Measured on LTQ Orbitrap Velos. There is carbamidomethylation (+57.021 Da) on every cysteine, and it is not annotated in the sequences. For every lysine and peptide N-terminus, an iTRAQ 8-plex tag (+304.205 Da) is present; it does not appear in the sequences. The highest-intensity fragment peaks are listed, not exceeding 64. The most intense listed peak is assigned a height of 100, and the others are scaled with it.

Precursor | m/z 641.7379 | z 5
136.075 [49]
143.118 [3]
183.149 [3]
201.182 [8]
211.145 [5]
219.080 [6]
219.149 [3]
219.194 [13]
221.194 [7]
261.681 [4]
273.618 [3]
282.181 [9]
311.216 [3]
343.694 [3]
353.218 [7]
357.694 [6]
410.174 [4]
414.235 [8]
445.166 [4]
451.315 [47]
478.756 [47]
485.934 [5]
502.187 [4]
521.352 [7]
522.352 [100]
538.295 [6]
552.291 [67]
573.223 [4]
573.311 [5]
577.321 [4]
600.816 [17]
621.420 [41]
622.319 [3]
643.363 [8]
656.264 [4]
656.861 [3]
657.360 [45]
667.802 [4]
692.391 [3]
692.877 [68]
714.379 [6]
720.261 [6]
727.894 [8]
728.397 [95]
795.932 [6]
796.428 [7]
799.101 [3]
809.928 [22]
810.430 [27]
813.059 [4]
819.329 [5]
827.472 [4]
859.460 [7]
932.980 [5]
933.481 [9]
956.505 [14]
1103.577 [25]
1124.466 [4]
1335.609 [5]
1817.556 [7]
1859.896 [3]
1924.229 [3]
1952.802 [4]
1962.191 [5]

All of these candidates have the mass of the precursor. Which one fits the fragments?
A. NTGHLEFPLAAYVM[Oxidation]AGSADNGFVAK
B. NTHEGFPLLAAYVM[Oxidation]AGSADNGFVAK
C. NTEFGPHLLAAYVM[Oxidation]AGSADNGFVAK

Chosen: A (NTGHLEFPLAAYVM[Oxidation]AGSADNGFVAK). Ion matches (b and y): 21 for A, 12 for B and 13 for C.

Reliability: very strong
Labelled peaks: 522.352 is y(2), 728.397 is b(11)(2+), 692.877 is b(10)(2+), 552.291 is b(7)(2+), 136.075 is imm. Y, 451.315 is y(1), 478.756 is b(6)(2+), 657.360 is b(9)(2+), 621.420 is y(3), 810.430 is b(5)-NH3, 1103.577 is b(7), 809.928 is b(12)(2+), 600.816 is b(8)(2+), 956.505 is b(6), 282.181 is internal PLA, 933.481 is b(14)(2+) M+1, 414.235 is b(5)(2+), 859.460 is b(13)(2+), 353.218 is internal PLAA, 357.694 is b(4)(2+), 219.080 is internal M[Oxidation]A, 714.379 is b(4), 211.145 is internal PL, 932.980 is b(14)(2+), 827.472 is b(5), 410.174 is internal YVM[Oxidation], 577.321 is b(3), 261.681 is y(2)(2+), 311.216 is y(3)(2+), 183.149 is internal PL-CO